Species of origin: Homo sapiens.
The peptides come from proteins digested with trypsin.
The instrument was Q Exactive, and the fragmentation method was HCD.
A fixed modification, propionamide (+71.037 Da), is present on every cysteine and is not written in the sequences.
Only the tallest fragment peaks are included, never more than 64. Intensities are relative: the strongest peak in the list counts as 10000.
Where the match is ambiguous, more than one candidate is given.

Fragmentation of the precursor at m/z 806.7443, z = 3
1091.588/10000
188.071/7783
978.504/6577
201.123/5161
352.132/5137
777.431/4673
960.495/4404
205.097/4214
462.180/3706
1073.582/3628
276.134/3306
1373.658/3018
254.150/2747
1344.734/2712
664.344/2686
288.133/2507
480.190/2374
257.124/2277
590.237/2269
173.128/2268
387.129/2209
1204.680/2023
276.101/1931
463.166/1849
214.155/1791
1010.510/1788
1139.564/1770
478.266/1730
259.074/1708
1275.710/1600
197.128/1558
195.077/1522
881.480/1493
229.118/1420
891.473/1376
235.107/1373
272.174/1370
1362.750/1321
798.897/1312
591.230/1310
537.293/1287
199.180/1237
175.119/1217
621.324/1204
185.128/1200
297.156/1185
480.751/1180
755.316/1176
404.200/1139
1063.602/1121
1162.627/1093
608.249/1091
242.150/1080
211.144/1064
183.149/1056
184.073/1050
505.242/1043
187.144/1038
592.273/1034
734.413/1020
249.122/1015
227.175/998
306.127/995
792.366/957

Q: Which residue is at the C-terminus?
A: Tryptophan, written W.

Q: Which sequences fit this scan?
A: {"KYSVWIGGSILASLSTFQQM[+15.9949]W": "very high, 99%"}

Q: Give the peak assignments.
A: 205.10: y1 +W | 352.13: y2 +M[+15.9949] | 480.19: y3 +Q | 608.25: y4 +Q | 755.32: y5 +F | 478.27: b4 | 664.34: b5 +W | 777.43: b6 +I | 891.47: b8 +GG | 978.50: b9 +S | 1091.59: b10 +I | 1204.68: b11 +L | 1275.71: b12 +A | 1362.75: b13 +S | 288.13: y2-CH4SO | 462.18: y3-H2O | 463.17: y3-NH3 | 590.24: y4-H2O | 792.37: y6-CH4SO | 960.50: b9-H2O | 480.75: b9-H2O 2+ | 1073.58: b10-H2O | 537.29: b10-H2O 2+ | 1344.73: b13-H2O | 173.13: SI-CO internal | 185.13: LA internal | 199.18: IL-CO internal | 201.12: SI internal | 227.18: IL internal | 249.12: TF internal | 257.12: QQ internal | 276.10: QM[+15.9949] internal | 276.13: FQ internal | 505.24: TFQQ internal

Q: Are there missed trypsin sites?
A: Yes, 1; the enzyme did not cut after K1.